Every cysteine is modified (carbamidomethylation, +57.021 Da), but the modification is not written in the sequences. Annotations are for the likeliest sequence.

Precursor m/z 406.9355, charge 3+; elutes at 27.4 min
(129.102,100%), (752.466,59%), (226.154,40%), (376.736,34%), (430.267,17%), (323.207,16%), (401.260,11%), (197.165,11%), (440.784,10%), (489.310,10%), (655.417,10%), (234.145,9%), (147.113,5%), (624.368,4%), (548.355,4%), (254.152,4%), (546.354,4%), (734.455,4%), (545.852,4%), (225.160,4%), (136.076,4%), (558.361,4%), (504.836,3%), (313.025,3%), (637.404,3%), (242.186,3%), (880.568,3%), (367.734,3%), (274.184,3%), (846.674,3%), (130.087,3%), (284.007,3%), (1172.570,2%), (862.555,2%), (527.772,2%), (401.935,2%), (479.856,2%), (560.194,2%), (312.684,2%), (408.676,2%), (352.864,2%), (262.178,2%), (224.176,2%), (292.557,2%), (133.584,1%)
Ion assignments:
129.102  y1-H2O
752.466  y7
226.154  internal PK
376.736  y7^2
430.267  y4
323.207  internal PKP
401.260  prec-NH3^3
440.784  y8^2
489.310  y9^2
655.417  y6
234.145  y2
147.113  y1
548.355  internal PKPPK
546.354  y10^2+i
734.455  y7-H2O
545.852  y10^2
225.160  b2-NH3
558.361  y5
637.404  y6-H2O
242.186  b2
880.568  y8
367.734  y7-H2O^2
274.184  b5-NH3^2
130.087  y1-NH3
862.555  y8-H2O
224.176  b2-H2O
Best candidate: KLPKPPKPVSK
ID confidence: almost certain, 99%
Modified residues: none | Formula: C58H103N15O13 | Calculated mass: 1217.7860 Da | Error: -1.1 ppm | Intensity explained: 86% | Bond coverage: 9 of 10 | Taxon: Homo sapiens | Order taken from the database: P8-V9

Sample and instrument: The sample was taken from Homo sapiens. Which fragmentation method? HCD.